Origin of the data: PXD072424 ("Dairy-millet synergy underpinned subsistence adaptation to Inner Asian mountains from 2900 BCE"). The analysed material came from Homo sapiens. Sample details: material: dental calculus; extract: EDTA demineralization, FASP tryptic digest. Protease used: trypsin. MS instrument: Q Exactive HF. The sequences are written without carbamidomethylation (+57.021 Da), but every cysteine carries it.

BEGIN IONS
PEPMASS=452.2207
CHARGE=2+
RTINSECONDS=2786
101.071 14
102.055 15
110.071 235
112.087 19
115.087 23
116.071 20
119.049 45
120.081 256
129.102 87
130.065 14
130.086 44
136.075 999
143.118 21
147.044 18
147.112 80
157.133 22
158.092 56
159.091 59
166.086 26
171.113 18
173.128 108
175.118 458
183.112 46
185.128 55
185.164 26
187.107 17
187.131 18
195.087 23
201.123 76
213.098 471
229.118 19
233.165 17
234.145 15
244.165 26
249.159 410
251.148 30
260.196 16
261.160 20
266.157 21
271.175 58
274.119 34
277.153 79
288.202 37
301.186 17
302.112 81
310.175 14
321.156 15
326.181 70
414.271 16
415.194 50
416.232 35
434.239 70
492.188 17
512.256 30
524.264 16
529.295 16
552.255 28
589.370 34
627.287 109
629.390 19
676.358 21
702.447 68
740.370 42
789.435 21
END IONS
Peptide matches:
1. YLDWIHG (0.98)
Mods: none
Molecular formula: C44H58N10O11
Theoretical neutral mass: 902.4287 Da
Bond coverage: 5 of 6
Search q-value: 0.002
From protein: Vitamin K-dependent protein C (PROC, P04070)
Protein's organism: Homo sapiens
Observed mass: 902.427 Da
Termini: one end was not made by the enzyme
Peak identities: imm H = 110.071 | imm Y = 136.075 | imm W = 159.091 | y2-18 = 195.087 | int LD-28 = 201.123 | y2 = 213.098 | int LD = 229.118 | a2 = 249.159 | int IH = 251.148 | int DW-28 = 274.119 | b2 = 277.153 | int DW = 302.112 | y3 = 326.181 | int LDW = 415.194 | y4 = 512.256 | int DWIH = 552.255 | y5 = 627.287 | y6 = 740.370